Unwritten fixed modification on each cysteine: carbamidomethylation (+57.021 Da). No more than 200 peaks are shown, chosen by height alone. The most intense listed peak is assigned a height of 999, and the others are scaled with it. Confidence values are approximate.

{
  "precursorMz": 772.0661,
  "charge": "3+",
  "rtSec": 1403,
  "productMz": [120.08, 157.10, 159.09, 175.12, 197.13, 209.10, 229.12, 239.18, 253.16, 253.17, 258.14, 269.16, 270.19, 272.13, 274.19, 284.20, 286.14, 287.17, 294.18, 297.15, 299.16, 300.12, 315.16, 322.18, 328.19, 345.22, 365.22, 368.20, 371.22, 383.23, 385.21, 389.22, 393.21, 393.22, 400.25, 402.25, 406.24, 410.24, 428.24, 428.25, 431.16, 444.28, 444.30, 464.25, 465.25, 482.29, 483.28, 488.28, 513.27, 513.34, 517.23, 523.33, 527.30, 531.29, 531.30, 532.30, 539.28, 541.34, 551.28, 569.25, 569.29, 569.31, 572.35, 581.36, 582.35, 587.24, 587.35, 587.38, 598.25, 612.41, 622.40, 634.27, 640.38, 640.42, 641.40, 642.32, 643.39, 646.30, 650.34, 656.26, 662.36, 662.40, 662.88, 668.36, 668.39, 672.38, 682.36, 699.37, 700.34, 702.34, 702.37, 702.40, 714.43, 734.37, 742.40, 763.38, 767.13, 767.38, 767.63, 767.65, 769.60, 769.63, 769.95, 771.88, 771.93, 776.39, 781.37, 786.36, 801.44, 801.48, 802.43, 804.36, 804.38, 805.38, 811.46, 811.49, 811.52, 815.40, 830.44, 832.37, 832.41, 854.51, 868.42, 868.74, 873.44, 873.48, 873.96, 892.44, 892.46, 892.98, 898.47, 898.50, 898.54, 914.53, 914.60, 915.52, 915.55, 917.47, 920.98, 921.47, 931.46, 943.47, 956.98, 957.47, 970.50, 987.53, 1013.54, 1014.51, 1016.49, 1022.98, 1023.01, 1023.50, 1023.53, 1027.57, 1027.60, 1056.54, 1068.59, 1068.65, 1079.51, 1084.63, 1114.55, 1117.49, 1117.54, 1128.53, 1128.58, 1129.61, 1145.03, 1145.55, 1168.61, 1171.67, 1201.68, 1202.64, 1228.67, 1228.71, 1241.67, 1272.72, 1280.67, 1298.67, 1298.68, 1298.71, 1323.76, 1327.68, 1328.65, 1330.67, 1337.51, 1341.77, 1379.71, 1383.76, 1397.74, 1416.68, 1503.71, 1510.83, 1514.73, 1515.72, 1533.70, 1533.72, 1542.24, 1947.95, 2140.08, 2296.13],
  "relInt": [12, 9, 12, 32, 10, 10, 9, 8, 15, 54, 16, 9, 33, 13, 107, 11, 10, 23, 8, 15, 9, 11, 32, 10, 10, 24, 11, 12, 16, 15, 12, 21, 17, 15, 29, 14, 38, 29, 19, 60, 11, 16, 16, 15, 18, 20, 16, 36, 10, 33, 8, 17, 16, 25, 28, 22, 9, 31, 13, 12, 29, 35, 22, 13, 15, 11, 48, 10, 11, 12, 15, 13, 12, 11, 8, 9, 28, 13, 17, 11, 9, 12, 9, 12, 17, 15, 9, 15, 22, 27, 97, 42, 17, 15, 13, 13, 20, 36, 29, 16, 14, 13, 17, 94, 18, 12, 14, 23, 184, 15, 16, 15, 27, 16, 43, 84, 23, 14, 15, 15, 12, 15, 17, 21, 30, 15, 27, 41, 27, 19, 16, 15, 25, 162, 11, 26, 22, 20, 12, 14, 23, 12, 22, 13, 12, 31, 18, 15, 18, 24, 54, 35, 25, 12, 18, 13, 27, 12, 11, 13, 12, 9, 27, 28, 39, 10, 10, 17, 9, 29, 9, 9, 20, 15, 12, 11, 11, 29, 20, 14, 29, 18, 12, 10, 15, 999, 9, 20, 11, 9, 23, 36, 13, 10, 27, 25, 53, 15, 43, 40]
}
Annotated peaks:
- y1, 175.12
- y3, 402.25
- y4, 531.29
- y5, 646.30
- y6, 832.41
- y7, 931.46
- y9, 1117.54
- y11, 1327.68
- y12++, 742.40
- y14++, 873.44
- y16, 1947.95
- y17++, 1023.01
- y18+++, 734.37
- b2, 270.19
- b5, 569.31
- b6, 668.39
- b8, 987.53
- b9, 1084.63
- b12, 1383.76
- b15++, 892.46
- b16++, 956.98
- b17++, 1013.54
- b18, 2140.08
- y2-NH3, 272.13
- y3-NH3, 385.21
- y4-H2O, 513.27
- y13-NH3++, 815.40
- y17-NH3++, 1014.51
- b2-NH3, 253.17
- b5-H2O, 551.28
- b6-H2O, 650.34
- b8-NH3, 970.50
- a6, 640.38
- imm W, 159.09
- b15++ M+1, 892.98
- b16++ M+1, 957.47
- y17++ M+1, 1023.50
- y17++ M+1, 1023.53
Candidate: IRPSDVYRPIGEVWDEINR
Estimated probability: 0.90
Runners-up: n/a
Calculated mass: 2313.1866 Da; Precursor error: -4.4 ppm; Intensity explained: 15%; Cleavages seen: 16 of 18; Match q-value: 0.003; Observed mass: 2313.176 Da
Probably co-isolated: SSGNSSLGIIVGIDDSPAAQVAVR (3+), giving y2 274.19, y3 345.22, y4 444.30, y5 572.35, y6 643.39, y7 714.43, y8 811.49, y9 898.50, y12 1241.67, y13 1298.67, y14 1397.74, y15 1510.83

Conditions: The sample: organism: Mycobacterium bovis BCG; medium: Sauton medium; extract: SDS-PAGE gel band, in-gel trypsin digest. Proteolytic enzyme: trypsin. Source instrument: TripleTOF 5600.